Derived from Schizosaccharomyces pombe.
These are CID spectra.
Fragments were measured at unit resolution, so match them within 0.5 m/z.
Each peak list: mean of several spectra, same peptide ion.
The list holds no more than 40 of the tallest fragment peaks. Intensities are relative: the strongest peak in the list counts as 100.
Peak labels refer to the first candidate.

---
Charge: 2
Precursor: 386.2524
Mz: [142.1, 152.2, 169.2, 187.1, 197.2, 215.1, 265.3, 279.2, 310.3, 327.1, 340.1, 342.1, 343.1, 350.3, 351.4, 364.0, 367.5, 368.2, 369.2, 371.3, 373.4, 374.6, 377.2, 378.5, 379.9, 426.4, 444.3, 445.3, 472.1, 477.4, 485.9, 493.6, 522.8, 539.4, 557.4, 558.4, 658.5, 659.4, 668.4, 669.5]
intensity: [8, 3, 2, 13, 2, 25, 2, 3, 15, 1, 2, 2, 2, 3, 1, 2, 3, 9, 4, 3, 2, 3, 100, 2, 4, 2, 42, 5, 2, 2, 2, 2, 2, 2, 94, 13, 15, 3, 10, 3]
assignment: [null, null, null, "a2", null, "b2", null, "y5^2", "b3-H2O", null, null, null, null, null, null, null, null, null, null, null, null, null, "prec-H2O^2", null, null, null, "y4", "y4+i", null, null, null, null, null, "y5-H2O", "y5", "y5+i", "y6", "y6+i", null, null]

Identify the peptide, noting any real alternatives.
LTIPSLK (95%)

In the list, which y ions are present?
y4, y5 and y6.

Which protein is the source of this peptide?
Oxysterol-binding protein homolog C354.07c (SPBC354.07c, O43021), residues 266 to 272.